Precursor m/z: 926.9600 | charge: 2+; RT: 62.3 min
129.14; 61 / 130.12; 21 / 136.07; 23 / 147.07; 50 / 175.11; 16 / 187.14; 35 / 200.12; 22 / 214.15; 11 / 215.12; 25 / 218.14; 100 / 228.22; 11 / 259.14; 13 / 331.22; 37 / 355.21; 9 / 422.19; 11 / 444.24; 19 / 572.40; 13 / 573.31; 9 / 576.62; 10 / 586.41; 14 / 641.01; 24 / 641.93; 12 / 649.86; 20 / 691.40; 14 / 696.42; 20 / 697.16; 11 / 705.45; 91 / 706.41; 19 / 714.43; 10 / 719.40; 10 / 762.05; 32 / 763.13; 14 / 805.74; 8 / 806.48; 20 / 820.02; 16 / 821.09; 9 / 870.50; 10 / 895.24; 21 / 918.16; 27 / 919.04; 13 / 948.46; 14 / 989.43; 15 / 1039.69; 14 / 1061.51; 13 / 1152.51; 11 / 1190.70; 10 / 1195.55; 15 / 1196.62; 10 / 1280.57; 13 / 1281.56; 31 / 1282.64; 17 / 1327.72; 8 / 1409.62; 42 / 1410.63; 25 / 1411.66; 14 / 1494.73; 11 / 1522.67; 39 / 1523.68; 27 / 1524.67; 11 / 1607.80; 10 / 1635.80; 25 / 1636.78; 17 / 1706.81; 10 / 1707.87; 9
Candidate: TLNDMRQ(deam)EYEQLIAK (95%)
Elemental formula: C79H129N21O28S
Mass error: +1.0 ppm
Share of listed intensity explained: 63%
Bonds covered: 7 of 14
Source protein: Keratin, type I cytoskeletal 9 (KRT9, P35527)
Residues: 322-336
Protein's organism: Homo sapiens
Observed mass: 1851.905 Da
Order taken from the database: T1-L2, N3-E8, Q11-L12
Fragment ions: 129.14 y1-H2O, 136.07 Imm-Y, 147.07 y1, 187.14 a2, 200.12 y2-H2O, 215.12 b2, 218.14 y2, 331.22 y3, 444.24 b4 or y4, 572.40 y5, 696.42 y11-H2O^2+ or b11-H2O^2+, 705.45 y11^2+ or b11^2+, 714.43 b6-NH3, 762.05 b12^2+, 820.02 y13^2+, 918.16 prec-H2O^2+, 989.43 b8, 1152.51 b9, 1281.56 b10, 1282.64 b10 isotope, 1409.62 y11 or b11, 1522.67 b12, 1523.68 b12 isotope, 1607.80 a13, 1635.80 b13, 1636.78 b13 isotope, 1706.81 b14, 1707.87 b14 isotope

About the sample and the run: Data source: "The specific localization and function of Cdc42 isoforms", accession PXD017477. Sample origin: Homo sapiens. The sample: strain: HEK; material: cell lysate; extract: GFP-Trap immunoprecipitation, on-bead trypsin/LysC digest; time: 2 days after transfection. enzyme=trypsin. The mass spectrometer used was Orbitrap Fusion, with HCD as the fragmentation method. Fragment masses are of low resolution, good to about 0.5 m/z.